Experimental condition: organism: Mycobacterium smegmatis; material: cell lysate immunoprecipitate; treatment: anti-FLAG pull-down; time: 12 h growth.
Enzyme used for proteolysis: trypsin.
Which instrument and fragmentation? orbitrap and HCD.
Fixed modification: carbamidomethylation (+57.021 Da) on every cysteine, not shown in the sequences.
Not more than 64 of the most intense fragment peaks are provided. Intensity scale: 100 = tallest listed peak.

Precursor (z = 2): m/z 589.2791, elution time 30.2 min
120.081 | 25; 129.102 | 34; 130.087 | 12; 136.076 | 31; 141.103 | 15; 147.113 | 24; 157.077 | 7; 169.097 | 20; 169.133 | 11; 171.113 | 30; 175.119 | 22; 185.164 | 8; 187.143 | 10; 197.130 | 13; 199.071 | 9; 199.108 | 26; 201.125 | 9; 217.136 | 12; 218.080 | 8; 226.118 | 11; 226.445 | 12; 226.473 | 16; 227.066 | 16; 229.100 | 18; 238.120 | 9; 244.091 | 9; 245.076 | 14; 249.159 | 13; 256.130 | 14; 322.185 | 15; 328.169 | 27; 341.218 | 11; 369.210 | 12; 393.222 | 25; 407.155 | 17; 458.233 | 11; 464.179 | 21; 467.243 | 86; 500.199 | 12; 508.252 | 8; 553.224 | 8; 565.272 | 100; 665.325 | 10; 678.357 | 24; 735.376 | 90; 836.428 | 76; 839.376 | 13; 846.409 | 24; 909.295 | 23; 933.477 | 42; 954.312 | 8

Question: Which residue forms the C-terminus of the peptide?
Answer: Arginine (R)

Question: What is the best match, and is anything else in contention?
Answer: {"EDPTGIGDAFR": 0.99}

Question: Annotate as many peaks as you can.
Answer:
175.119,y1
322.185,y2
393.222,y3
508.252,y4
565.272,y5
678.357,y6
735.376,y7
836.428,y8
933.477,y9
467.243,y9(2+)
245.076,b2
500.199,b5
458.233,y9-H2O(2+)
227.066,b2-H2O
171.113,int GI
199.108,int PT
238.120,int PTG-H2O
244.091,int GDA
256.130,int PTG
369.210,int PTGI
120.081,Imm-F

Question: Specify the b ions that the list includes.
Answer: b2 and b5.